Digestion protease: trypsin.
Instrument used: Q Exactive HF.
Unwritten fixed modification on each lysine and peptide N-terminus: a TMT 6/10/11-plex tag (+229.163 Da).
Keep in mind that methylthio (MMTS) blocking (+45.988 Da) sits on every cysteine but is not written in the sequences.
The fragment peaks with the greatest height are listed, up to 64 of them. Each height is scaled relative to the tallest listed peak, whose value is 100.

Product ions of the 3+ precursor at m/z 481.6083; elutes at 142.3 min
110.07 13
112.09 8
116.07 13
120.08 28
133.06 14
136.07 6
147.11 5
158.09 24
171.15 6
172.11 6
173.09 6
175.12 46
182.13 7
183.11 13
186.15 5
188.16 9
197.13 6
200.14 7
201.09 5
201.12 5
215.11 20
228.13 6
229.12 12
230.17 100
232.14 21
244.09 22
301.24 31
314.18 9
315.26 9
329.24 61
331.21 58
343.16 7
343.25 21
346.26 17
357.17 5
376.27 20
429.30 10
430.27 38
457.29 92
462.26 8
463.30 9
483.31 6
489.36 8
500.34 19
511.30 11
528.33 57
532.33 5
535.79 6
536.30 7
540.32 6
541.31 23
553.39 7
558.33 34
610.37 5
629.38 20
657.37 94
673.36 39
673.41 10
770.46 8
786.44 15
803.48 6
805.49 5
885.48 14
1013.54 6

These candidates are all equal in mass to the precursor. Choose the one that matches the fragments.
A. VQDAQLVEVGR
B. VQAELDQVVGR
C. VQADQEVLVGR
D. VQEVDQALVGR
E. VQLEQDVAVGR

The answer is B, VQAELDQVVGR. The b and y ion matches total 5 for A, 14 for B, 6 for C, 5 for D and 5 for E.

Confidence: 99%
Ion assignments: 230.17 is cleaved tag, 657.37 is b4, 457.29 is b2, 329.24 is b1, 331.21 is y3, 528.33 is b3, 175.12 is y1, 673.36 is y6, 430.27 is y4, 558.33 is y5, 301.24 is a1, 158.09 is y1-NH3, 541.31 is y5-NH3, 244.09 is internal DQ, 232.14 is y2, 215.11 is y2-NH3, 629.38 is a4, 500.34 is a3, 786.44 is y7, 885.48 is b6, 229.12 is internal LD, 511.30 is b3-NH3, 429.30 is a2, 314.18 is y3-NH3, 770.46 is b5, 112.09 is R-NH3 immonium, 200.14 is internal QV-CO, 343.16 is internal DQV, 173.09 is internal AE-CO, 1013.54 is b7, 228.13 is internal QV, 357.17 is internal LDQ, 201.09 is internal AE, 201.12 is internal LD-CO